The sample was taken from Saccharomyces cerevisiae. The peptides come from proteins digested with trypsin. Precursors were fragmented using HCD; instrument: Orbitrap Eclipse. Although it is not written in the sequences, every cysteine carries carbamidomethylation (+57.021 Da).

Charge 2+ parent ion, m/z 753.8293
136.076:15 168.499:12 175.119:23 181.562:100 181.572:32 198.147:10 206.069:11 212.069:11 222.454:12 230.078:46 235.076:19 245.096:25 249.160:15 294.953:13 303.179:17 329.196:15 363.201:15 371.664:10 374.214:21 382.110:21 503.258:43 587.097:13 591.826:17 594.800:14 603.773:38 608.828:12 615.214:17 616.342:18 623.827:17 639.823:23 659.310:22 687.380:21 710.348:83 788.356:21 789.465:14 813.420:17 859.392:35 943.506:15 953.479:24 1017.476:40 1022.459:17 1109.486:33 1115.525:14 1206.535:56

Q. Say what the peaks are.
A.
175.12 → y1 +R
329.20 → y3 +PG
659.31 → y6 +SEN
788.36 → y7 +E
859.39 → y8 +A
1022.46 → y9 +Y
1109.49 → y10 +S
1206.54 → y11 +P
603.77 → y11++
230.08 → b2 +DN
212.07 → b2-H2O
136.08 → Y immonium

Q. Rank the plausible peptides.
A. DNAPSYAESENPGR, probability 99%

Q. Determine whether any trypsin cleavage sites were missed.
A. None present.